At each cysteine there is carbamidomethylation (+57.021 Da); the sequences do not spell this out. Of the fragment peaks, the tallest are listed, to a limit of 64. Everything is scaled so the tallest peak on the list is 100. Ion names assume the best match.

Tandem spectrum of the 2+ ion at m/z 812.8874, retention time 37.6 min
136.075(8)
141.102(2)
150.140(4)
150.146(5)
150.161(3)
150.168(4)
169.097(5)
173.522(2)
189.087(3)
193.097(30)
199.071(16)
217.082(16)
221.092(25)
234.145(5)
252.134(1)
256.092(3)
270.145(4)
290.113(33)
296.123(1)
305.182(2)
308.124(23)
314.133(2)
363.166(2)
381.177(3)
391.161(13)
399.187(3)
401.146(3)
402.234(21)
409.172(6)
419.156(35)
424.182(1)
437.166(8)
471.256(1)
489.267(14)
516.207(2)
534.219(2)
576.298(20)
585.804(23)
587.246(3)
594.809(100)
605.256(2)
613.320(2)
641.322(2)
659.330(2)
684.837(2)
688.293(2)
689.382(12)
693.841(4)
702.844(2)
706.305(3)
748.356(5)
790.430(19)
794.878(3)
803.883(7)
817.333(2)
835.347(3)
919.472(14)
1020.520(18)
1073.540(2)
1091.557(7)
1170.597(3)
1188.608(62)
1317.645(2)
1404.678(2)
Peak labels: {"594.81": "y12²⁺", "1188.61": "y12", "419.16": "b4-H2O", "290.11": "b3-H2O", "193.10": "a2", "221.09": "b2", "585.80": "y12-H2O²⁺", "308.12": "b3", "402.23": "y4", "576.30": "y6", "790.43": "y8", "1020.52": "y10", "217.08": "internal SE", "199.07": "internal SE-H2O", "489.27": "y5", "919.47": "y9", "689.38": "y7", "437.17": "b4", "136.08": "immonium Y", "1091.56": "y11", "803.88": "p-H2O²⁺", "409.17": "a4", "169.10": "internal PA", "234.15": "y2", "693.84": "y14-H2O²⁺", "270.15": "internal PAT", "587.25": "b6-H2O", "399.19": "internal EPAT", "1170.60": "y12-H2O", "189.09": "internal SE-CO", "706.31": "b7", "835.35": "b8", "1404.68": "y14", "605.26": "b6", "1317.65": "y13", "141.10": "internal PA-CO", "659.33": "y13²⁺", "534.22": "b5", "613.32": "internal PATETL", "314.13": "internal SEP", "817.33": "b8-H2O", "516.21": "b5-H2O", "305.18": "y3", "702.84": "y14²⁺", "688.29": "b7-H2O", "1073.54": "y11-H2O", "296.12": "internal SEP-H2O", "471.26": "y5-H2O", "252.13": "internal PAT-H2O"}
Putative peptide: GYSEPATETLSSPASK - 0.99
Modifications: none | Elemental formula: C69H109N17O28 | Theoretical neutral mass: 1623.7628 Da | Mass error: -1.6 ppm | Intensity explained: 92% | Bond coverage: 13 of 15 | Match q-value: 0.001 | Measured neutral mass: 1623.760 Da

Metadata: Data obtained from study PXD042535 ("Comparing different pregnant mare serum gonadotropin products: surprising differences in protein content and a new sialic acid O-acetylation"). The biological material was derived from Equus caballus. Conditions of this sample: material: pregnant mare serum gonadotropin product; product: company C. Protein cleavage by trypsin. Instrument of acquisition: Q Exactive.